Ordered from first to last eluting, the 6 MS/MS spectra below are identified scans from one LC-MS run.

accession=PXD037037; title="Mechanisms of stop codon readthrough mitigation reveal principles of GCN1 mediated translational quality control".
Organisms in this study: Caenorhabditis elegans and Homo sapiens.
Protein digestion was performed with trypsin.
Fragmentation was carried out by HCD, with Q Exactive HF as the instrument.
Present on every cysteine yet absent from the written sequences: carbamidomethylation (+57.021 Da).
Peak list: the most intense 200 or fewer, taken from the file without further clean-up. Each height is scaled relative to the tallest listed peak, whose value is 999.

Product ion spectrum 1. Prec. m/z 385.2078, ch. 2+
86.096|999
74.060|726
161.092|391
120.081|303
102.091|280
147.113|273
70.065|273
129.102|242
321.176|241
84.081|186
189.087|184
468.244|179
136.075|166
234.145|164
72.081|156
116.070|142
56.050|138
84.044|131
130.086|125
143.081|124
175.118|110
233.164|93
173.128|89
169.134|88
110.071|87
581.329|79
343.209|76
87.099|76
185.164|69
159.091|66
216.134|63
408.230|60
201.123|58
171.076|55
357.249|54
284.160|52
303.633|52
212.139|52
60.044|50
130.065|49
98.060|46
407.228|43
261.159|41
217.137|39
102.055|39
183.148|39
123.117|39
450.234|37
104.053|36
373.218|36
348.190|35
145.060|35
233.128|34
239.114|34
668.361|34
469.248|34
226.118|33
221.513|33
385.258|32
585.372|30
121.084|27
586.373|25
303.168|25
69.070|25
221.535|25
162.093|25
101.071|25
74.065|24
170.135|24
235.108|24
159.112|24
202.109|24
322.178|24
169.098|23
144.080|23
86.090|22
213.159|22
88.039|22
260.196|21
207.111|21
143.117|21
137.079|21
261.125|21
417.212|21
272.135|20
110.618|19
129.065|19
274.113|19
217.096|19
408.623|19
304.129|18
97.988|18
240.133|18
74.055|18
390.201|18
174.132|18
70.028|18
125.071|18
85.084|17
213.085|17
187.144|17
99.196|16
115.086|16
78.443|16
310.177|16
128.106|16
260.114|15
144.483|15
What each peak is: 147.11 -> y1, 234.15 -> y2, 321.18 -> y3, 468.24 -> y4, 581.33 -> y5, 668.36 -> y6, 189.09 -> b2, 129.10 -> y1-18, 130.09 -> y1-17, 216.13 -> y2-18, 303.17 -> y3-18, 450.23 -> y4-18, 171.08 -> b2-18, 284.16 -> b3-18, 74.06 -> a1, 161.09 -> a2, 173.13 -> int(SL-28), 201.12 -> int(SL), 207.11 -> int(FS-28), 217.10 -> int(FS-18), 233.16 -> int(LF-28), 235.11 -> int(FS), 261.16 -> int(LF), 348.19 -> int(SLF), 60.04 -> immonium S, 84.08 -> immonium K-17, 86.10 -> immonium L/I, 120.08 -> immonium F, 85.08 -> immonium K-17 iso1, 87.10 -> immonium L/I iso1, 121.08 -> immonium F iso1, 162.09 -> a2 iso1, 174.13 -> int(SL-28) iso1, 322.18 -> y3 iso1, 469.25 -> y4 iso1
Shortlist: {"TSLFSSK": "firm, 99%"}
PTMs: none; Elemental formula: C34H56N8O12; Residues the ladder does not order: none

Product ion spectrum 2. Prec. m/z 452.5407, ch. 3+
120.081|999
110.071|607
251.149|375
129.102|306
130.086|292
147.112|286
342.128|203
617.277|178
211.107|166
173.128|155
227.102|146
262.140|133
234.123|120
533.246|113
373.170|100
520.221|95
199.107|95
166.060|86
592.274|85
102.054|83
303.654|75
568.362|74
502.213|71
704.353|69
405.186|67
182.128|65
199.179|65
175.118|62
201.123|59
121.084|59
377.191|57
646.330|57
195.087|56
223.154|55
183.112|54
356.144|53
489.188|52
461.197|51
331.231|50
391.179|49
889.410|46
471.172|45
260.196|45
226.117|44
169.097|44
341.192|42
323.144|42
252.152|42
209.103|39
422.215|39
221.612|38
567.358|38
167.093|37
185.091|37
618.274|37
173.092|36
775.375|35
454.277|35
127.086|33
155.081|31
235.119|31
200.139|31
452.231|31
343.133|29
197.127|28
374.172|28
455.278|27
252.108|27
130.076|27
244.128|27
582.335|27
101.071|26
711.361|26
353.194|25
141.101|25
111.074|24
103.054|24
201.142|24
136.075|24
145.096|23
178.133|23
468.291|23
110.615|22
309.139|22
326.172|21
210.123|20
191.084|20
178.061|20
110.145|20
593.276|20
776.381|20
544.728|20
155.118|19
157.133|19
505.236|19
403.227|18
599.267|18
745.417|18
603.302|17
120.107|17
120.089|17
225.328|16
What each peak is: 147.11 -> y1, 262.14 -> y2, 391.18 -> y3, 520.22 -> y4, 617.28 -> y5, 309.14 -> y5^2+, 251.15 -> b2, 592.27 -> b5, 129.10 -> y1-18, 130.09 -> y1-17, 244.13 -> y2-18, 373.17 -> y3-18, 502.21 -> y4-18, 599.27 -> y5-18, 544.73 -> y9-17^2+, 223.15 -> a2, 199.11 -> int(PE-28), 227.10 -> int(PE), 235.12 -> int(HP), 342.13 -> int(PED), 356.14 -> int(PEE), 374.17 -> int(FPE), 471.17 -> int(PEED), 102.05 -> immonium E, 110.07 -> immonium H, 120.08 -> immonium F, 111.07 -> immonium H iso1, 121.08 -> immonium F iso1, 252.15 -> b2 iso1, 343.13 -> int(PED) iso1, 593.28 -> b5 iso1
Shortlist: {"LHPEDFPEEDK": "firm, 99%"}
PTMs: none; Elemental formula: C60H86N14O22; Residues the ladder does not order: L1-H2, P3-D5

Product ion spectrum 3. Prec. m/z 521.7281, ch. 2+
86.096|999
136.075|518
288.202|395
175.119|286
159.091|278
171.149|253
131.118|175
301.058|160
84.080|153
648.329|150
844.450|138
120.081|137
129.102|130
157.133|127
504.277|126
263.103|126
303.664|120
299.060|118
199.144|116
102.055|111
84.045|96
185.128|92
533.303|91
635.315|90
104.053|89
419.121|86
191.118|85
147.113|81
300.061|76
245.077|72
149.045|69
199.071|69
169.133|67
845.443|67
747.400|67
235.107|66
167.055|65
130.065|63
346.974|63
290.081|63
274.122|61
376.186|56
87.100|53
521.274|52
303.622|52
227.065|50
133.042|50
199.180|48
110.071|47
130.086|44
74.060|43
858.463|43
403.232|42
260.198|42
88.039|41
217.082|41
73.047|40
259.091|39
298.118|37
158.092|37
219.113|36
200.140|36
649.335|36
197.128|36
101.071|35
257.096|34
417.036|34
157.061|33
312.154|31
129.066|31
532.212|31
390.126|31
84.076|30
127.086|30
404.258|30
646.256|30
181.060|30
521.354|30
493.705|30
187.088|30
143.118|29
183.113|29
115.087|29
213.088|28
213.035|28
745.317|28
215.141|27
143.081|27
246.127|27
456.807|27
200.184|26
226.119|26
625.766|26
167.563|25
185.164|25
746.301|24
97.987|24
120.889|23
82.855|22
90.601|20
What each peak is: 175.12 -> y1, 288.20 -> y2, 403.23 -> y3, 504.28 -> y4, 635.32 -> y5, 245.08 -> b2, 158.09 -> y1-17, 227.07 -> b2-18, 390.13 -> b3-18, 102.06 -> a1, 217.08 -> a2, 74.06 -> immonium T, 84.05 -> immonium E-18, 86.10 -> immonium L/I, 88.04 -> immonium D, 104.05 -> immonium M, 136.08 -> immonium Y, 87.10 -> immonium L/I iso1
Shortlist: {"EDYMTDLR": "firm, 99%"}
PTMs: none; Elemental formula: C43H67N11O17S; Residues the ladder does not order: E1-D2
Another precursor seems to contribute: LCEEWPVDETKR, charge 3, m/z 521.25; its peaks: 274.12 -> b2, 404.26 -> y3, 533.30 -> y4, 648.33 -> y5, 747.40 -> y6, 844.45 -> y7

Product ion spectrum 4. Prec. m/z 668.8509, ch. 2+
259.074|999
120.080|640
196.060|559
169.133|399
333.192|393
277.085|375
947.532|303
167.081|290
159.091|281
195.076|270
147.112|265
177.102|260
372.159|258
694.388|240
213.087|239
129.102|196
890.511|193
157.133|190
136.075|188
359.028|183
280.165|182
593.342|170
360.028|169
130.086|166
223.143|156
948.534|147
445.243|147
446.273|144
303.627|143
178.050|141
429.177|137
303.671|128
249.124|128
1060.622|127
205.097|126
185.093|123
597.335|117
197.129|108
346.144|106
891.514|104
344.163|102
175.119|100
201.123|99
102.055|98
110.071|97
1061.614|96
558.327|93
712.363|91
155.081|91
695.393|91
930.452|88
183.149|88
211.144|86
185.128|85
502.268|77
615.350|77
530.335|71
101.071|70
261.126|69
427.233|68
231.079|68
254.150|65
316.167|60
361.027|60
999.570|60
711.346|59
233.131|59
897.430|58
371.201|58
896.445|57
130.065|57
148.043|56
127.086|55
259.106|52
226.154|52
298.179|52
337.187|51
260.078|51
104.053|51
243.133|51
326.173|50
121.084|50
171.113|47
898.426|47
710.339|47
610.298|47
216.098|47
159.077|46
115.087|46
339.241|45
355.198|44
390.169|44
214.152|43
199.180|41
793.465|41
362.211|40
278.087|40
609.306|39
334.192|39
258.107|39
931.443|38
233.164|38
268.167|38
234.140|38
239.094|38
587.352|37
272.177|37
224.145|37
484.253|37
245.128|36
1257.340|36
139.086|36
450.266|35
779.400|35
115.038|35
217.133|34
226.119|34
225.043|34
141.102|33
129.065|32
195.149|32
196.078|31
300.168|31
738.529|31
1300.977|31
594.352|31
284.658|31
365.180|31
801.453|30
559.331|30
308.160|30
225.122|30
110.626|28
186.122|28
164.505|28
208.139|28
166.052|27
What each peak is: 147.11 -> y1, 333.19 -> y2, 446.27 -> y3, 593.34 -> y4, 694.39 -> y5, 793.47 -> y6, 890.51 -> y7, 947.53 -> y8, 1060.62 -> y9, 277.09 -> b2, 390.17 -> b3, 129.10 -> y1-18, 130.09 -> y1-17, 316.17 -> y2-17, 213.09 -> b2-64, 259.07 -> b2-18, 326.17 -> b3-64, 372.16 -> b3-18, 429.18 -> b4-18, 102.06 -> a1, 254.15 -> int(GPV), 268.17 -> int(LGP), 355.20 -> int(GPVT), 445.24 -> int(PVTF), 558.33 -> int(PVTFI), 104.05 -> immonium M, 120.08 -> immonium F, 159.09 -> immonium W, 121.08 -> immonium F iso1, 260.08 -> b2-18 iso1, 278.09 -> b2 iso1, 334.19 -> y2 iso1, 559.33 -> int(PVTFI) iso1, 695.39 -> y5 iso1, 891.51 -> y7 iso1, 948.53 -> y8 iso1
Shortlist: {"EM[Oxidation]LGPVTFIWK": "firm, 99%"}
PTMs: oxidation on M2; Elemental formula: C64H97N13O16S; Residues the ladder does not order: E1-M2

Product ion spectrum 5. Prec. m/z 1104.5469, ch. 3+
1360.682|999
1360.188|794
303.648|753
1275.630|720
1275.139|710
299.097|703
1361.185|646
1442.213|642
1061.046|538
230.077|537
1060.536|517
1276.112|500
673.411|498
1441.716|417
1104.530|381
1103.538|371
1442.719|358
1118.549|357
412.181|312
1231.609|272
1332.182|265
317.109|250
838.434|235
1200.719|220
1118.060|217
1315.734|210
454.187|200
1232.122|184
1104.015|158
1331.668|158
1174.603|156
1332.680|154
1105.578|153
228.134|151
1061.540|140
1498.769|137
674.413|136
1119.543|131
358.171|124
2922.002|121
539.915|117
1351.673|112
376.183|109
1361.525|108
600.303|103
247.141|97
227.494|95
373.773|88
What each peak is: 673.41 -> y6, 1200.72 -> y11, 1315.73 -> y12, 838.43 -> y16^2+, 1060.54 -> y20^2+, 1118.06 -> y21^2+, 1174.60 -> y22^2+, 1231.61 -> y23^2+, 1275.14 -> y24^2+, 1331.67 -> y25^2+, 1360.19 -> y26^2+, 1441.72 -> y27^2+, 230.08 -> b2, 317.11 -> b3, 1351.67 -> y26-17^2+, 299.10 -> b3-18, 412.18 -> b4-18, 228.13 -> int(NI), 674.41 -> y6 iso1, 1061.05 -> y20^2+ iso1, 1061.54 -> y20^2+ iso2, 1275.63 -> y24^2+ iso1, 1360.68 -> y26^2+ iso1, 1361.19 -> y26^2+ iso2, 1442.21 -> y27^2+ iso1, 1442.72 -> y27^2+ iso2
Shortlist: {"NDSLYGISNIDTTIEGTSDDLTVVDAASLRR": "good, 90%"}
PTMs: none; Elemental formula: C138H227N39O55; Residues the ladder does not order: N1-D2, T12-E15, G16-D19, L21-D25, A26-R31

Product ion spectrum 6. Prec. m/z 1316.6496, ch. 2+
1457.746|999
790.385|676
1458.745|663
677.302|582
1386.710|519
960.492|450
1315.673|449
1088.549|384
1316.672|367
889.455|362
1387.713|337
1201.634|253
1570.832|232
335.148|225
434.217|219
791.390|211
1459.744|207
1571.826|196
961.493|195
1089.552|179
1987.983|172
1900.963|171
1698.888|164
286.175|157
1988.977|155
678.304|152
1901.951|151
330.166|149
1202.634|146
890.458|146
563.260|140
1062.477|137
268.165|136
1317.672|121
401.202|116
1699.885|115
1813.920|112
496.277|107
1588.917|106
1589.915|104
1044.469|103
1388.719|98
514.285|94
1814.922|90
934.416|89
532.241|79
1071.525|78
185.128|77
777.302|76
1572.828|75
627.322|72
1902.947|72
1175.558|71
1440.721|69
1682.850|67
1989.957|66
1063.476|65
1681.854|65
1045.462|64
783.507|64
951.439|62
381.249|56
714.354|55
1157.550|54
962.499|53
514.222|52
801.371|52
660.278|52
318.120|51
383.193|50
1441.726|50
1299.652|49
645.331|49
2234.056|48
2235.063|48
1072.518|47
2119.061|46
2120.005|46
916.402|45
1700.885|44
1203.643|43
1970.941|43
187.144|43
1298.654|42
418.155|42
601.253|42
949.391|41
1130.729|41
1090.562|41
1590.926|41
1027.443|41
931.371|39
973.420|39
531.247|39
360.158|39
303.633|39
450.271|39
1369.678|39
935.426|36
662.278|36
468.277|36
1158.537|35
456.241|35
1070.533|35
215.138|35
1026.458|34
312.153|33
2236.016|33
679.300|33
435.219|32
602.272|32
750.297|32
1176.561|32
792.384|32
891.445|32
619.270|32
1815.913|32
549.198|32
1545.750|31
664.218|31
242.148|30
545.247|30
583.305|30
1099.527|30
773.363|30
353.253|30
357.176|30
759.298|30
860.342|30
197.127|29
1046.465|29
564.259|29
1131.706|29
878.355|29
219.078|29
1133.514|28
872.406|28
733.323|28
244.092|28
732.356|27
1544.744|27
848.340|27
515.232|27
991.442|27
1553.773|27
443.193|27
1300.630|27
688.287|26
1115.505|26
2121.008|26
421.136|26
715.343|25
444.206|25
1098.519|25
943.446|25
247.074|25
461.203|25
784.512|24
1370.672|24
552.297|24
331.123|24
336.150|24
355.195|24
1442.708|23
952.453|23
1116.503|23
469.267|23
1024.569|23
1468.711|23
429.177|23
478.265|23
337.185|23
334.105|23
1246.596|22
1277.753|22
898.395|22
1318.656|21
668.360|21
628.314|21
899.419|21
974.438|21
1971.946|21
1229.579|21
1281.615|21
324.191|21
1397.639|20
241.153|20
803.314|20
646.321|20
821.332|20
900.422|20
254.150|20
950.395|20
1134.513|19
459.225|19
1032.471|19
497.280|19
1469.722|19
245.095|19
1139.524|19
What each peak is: 335.15 -> y2, 434.22 -> y3, 563.26 -> y4, 677.30 -> y5, 790.39 -> y6, 889.46 -> y7, 960.49 -> y8, 1088.55 -> y9, 1201.63 -> y10, 1386.71 -> y12, 1457.75 -> y13, 1570.83 -> y14, 1698.89 -> y15, 1813.92 -> y16, 1900.96 -> y17, 1987.98 -> y18, 2234.06 -> y20, 185.13 -> b2, 286.18 -> b3, 514.29 -> b5, 645.33 -> b6, 732.36 -> b7, 934.42 -> b9, 1062.48 -> b10, 1175.56 -> b11, 1246.60 -> b12, 318.12 -> y2-17, 545.25 -> y4-18, 660.28 -> y5-17, 773.36 -> y6-17, 1070.53 -> y9-18, 1071.53 -> y9-17, 1298.65 -> y11-17, 1369.68 -> y12-17, 1440.72 -> y13-17, 1681.85 -> y15-17, 1970.94 -> y18-17, 268.17 -> b3-18, 381.25 -> b4-18, 496.28 -> b5-18, 627.32 -> b6-18, 714.35 -> b7-18, 916.40 -> b9-18, 1044.47 -> b10-18, 1157.55 -> b11-18, 1158.54 -> b11-17, 1229.58 -> b12-17, 187.14 -> int(TL-28), 197.13 -> int(TL-18), 215.14 -> int(TL), 219.08 -> int(MS), 242.15 -> int(QI), 244.09 -> int(DQ), 247.07 -> int(DM), 312.15 -> int(TLD-18), 330.17 -> int(TLD), 331.12 -> int(SDQ), 334.11 -> int(DMS), 357.18 -> int(DQI), 360.16 -> int(LDM), 401.20 -> int(ATLD), 418.16 -> int(SSDQ), 421.14 -> int(DMSS), 444.21 -> int(SDQI), 456.24 -> int(VINE), 461.20 -> int(TLDM), 336.15 -> y2 iso1, 435.22 -> y3 iso1, 497.28 -> b5-18 iso1, 564.26 -> y4 iso1, 678.30 -> y5 iso1, 791.39 -> y6 iso1, 890.46 -> y7 iso1, 935.43 -> b9 iso1, 961.49 -> y8 iso1, 962.50 -> y8 iso2, 1063.48 -> b10 iso1, 1089.55 -> y9 iso1, 1090.56 -> y9 iso2, 1176.56 -> b11 iso1, 1202.63 -> y10 iso1, 1203.64 -> y10 iso2, 1299.65 -> y11-17 iso1, 1370.67 -> y12-17 iso1, 1387.71 -> y12 iso1, 1388.72 -> y12 iso2, 1441.73 -> y13-17 iso1, 1458.75 -> y13 iso1, 1459.74 -> y13 iso2, 1571.83 -> y14 iso1, 1572.83 -> y14 iso2, 1682.85 -> y15-17 iso1, 1699.89 -> y15 iso1, 1700.89 -> y15 iso2, 1814.92 -> y16 iso1, 1815.91 -> y16 iso2, 1901.95 -> y17 iso1, 1902.95 -> y17 iso2, 1971.95 -> y18-17 iso1, 1988.98 -> y18 iso1, 2235.06 -> y20 iso1
Shortlist: {"IATLDMSSDQIAANLQAVINEVCR": "firm, 99%"}
PTMs: only the fixed ones; Elemental formula: C109H186N32O39S2; Residues the ladder does not order: I1-A2, A13-N14, C23-R24